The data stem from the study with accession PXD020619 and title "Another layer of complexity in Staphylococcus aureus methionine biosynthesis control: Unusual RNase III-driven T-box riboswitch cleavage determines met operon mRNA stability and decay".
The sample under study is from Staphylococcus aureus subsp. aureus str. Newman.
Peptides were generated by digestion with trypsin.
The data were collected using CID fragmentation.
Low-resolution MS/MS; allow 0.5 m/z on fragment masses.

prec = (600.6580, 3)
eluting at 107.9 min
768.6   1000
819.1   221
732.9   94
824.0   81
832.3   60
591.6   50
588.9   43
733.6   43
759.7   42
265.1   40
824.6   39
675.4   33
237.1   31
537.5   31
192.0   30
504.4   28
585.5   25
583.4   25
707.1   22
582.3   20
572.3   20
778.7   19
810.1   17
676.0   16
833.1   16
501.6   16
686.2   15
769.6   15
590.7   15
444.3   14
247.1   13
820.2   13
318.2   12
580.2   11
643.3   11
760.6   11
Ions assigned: 504.4: y4 | 537.5: y10²⁺ | 675.4: y12²⁺ +YL | 732.9: y13²⁺ +D | 768.6: y14²⁺ +A | 265.1: b2 +YT | 237.1: a2
Possible identities:
1) YTADYLADKGVVPFLK | 99%
Molecular formula: C86H130N18O24 | Explained intensity: 57% | Protein's organism: Staphylococcus aureus | Order taken from the database: Y1-T2, Y5-L6, A7-V12, P13-K16